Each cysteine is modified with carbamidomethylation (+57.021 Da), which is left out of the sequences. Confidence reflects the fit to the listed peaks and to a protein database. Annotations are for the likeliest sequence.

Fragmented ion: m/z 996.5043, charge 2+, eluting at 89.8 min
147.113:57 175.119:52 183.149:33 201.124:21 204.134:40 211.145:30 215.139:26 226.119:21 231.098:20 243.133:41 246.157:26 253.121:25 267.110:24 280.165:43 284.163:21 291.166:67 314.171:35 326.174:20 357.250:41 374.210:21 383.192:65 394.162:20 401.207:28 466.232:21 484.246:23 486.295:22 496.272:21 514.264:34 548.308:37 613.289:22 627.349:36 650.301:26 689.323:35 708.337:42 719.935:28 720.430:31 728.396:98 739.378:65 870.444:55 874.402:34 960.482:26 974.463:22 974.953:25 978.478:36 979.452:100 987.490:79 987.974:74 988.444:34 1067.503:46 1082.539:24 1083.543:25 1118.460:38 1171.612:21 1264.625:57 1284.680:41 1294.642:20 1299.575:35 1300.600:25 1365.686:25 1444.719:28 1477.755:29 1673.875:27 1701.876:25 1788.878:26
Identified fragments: 147.113 y1; 204.134 y2; 291.166 y3; 514.264 b4; 548.308 y6; 627.349 b5; 708.337 y7; 728.396 b6; 987.490 parent-H2O²⁺; 1171.612 b11; 1264.625 y13; 1284.680 b12; 1365.686 y14; 1444.719 b13; 1701.876 b16; 1788.878 b17
Call: RDLELTPTSGTLCGSLSGK (very strong, 99%)
PTMs: only the fixed ones | Chemical formula: C82H142N24O31S | Calculated mass: 1990.9994 Da | Matched intensity: 31% | Backbone bonds with an ion: 9 of 18 | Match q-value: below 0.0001 | From protein: MAGUK p55 subfamily member 2 (Mpp2, Q9WV34) | Position in protein: 298-316 | Observed mass: 1990.994 Da | Order taken from the database: R1-E4, P7-T11, G14-L16

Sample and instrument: The sample was obtained from Mus musculus. Conditions of this sample: genotype: wild type. The sample was digested using trypsin. For these measurements the instrument was Q Exactive Plus and fragmentation was done by HCD.